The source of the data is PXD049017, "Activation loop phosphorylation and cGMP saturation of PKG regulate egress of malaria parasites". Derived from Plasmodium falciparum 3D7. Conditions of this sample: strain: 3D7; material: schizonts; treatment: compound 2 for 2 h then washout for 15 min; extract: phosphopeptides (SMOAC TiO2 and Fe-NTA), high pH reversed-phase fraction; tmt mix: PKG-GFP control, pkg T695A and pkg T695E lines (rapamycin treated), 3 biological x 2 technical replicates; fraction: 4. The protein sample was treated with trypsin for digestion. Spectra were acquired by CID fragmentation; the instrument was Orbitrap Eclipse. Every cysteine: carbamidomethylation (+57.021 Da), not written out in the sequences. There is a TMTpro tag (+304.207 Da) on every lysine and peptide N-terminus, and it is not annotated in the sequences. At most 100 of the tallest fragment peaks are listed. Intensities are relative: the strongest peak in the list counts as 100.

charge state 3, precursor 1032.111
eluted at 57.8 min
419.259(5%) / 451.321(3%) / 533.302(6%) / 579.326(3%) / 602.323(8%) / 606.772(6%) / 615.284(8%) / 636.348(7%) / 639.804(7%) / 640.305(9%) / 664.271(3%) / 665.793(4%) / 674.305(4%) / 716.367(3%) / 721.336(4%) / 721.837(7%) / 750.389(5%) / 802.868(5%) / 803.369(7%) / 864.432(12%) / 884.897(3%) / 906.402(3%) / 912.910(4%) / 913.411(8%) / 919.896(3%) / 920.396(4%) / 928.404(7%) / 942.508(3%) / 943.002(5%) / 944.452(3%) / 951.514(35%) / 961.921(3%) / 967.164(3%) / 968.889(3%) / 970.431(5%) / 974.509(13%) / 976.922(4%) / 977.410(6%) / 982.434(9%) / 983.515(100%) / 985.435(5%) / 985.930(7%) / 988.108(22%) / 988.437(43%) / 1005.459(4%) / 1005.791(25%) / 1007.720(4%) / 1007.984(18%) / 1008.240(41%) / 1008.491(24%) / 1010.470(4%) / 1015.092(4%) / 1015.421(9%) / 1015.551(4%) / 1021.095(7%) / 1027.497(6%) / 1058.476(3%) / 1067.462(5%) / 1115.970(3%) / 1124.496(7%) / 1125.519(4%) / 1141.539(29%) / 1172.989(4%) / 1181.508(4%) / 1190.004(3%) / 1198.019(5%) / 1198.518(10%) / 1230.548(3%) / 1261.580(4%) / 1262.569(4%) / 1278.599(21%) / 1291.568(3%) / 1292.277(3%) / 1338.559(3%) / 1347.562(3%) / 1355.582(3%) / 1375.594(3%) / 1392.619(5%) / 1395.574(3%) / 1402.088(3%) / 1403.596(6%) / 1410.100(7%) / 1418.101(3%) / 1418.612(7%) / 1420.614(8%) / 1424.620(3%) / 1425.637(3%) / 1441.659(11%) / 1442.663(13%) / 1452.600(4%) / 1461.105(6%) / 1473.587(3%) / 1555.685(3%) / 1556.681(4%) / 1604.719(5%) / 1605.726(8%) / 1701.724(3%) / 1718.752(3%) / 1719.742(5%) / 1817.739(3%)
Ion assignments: {"b1": 419.26, "b2": 533.30, "y4": 579.33, "b3-H3PO4": 602.32, "y5": 636.35, "y10^2+": 639.80, "y10^2+ 13C": 640.31, "b4-H3PO4": 716.37, "y11^2+": 721.34, "y11^2+ 13C": 721.84, "y6": 750.39, "y12^2+": 802.87, "y12^2+ 13C": 803.37, "y7": 864.43, "y14^2+": 912.91, "y14^2+ 13C": 913.41, "b13-H3PO4^2+": 928.40, "b6-H3PO4": 944.45, "b13-NH3^2+": 968.89, "b14-H3PO4^2+": 985.44, "b14-H3PO4^2+ 13C": 985.93, "y8-NH3": 1010.47, "y8": 1027.50, "y9": 1141.54, "y19^2+": 1198.02, "y19^2+ 13C": 1198.52, "y10-NH3": 1261.58, "y10": 1278.60, "b10-H3PO4": 1392.62, "y11": 1441.66, "y11 13C": 1442.66, "b10-NH3": 1473.59, "b11-H3PO4": 1555.69, "b11-H3PO4 13C": 1556.68, "y12": 1604.72, "y12 13C": 1605.73, "b12-H3PO4": 1718.75, "b12-H3PO4 13C": 1719.74}
Sequence: NNS(ph)NNNNNGYYYHNYNNGYQIR 99%
Monoisotopic mass: 3093.3076 Da | Share of listed intensity explained: 32% | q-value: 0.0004 | Protein: Protein serine/threonine kinase-1 (PF3D7_1445400, Q8IL19) | Residues: 55-76 | Organism: Plasmodium falciparum | Stretches of unproven order: G9-Y10, Y19-R22